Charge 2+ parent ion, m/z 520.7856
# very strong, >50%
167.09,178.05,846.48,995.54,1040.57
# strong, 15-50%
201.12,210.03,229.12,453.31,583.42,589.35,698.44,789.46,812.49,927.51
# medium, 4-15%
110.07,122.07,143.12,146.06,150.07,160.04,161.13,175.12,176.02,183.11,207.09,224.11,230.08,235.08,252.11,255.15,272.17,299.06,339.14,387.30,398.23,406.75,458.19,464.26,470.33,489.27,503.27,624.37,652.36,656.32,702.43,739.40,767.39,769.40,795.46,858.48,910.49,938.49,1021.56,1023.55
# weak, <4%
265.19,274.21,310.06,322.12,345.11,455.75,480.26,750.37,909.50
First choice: H[+57.0215]GSLGFLPR
Reliability: low
Other possibilities: [+57.0215]-HGSLGFLPR, very low
Positional isomers that this scan does not fully resolve.
Taxon: Mus musculus | Observed mass: 1039.557 Da
Peak identities (top candidate): y8 at 846.48, a1 at 167.09, prec at 1040.57, y7 at 789.46, y5 at 589.35, y2-NH3 at 255.15, b2 at 252.11, y6 at 702.43, y2 at 272.17, imm. H at 110.07, b6 at 656.32, b3 at 339.14, a2 at 224.11, y1 at 175.12, b7 at 769.40

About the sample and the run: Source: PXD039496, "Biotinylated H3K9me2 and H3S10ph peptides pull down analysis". Sample source (organism): Mus musculus. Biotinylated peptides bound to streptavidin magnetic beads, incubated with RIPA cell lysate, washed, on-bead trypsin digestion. Sample details: strain: EGFP-SSC cell line; material: spermatogonial stem cell lysate; treatment: H3K9me2 peptide bait; time: 48 h differentiation co-culture; extract: biotin-streptavidin peptide pull-down, on-bead digest. Protease used: trypsin. MS used: Orbitrap Fusion Lumos. These are deconvoluted peaks, so an ion of higher charge, the precursor included, can appear at its 1+ m/z.